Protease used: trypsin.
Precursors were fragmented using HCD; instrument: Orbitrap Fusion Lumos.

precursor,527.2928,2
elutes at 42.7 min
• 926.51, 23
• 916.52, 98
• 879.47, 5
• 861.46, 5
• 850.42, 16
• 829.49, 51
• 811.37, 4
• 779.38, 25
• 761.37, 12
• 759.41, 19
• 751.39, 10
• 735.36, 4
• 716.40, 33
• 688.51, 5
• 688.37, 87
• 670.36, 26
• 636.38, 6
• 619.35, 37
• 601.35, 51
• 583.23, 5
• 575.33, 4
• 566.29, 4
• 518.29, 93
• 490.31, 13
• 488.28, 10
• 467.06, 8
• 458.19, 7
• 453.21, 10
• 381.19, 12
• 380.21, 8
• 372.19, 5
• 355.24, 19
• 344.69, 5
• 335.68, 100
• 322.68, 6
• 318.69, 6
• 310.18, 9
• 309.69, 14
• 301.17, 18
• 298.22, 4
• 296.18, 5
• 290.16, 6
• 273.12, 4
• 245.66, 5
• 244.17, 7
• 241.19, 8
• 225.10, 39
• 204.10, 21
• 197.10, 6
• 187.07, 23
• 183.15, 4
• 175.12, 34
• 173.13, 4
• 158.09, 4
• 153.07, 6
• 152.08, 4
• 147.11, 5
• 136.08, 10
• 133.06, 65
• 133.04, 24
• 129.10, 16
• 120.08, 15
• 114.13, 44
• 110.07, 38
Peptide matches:
* HSIDIVVDR (high)
Modified residues: none
Molecular formula: C45H76N14O15
Share of listed intensity explained: 27%
Bond coverage: 6 of 8
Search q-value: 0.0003
Labelled peaks: 110.07 is Imm-H; 158.09 is y1-NH3; 175.12 is y1; 197.10 is a2; 225.10 is b2; 273.12 is y2-NH3; 372.19 is y3-NH3; 453.21 is b4; 488.28 is y4; 566.29 is b5; 716.40 is y6; 829.49 is y7; 861.46 is b8-H2O; 879.47 is b8; 916.52 is y8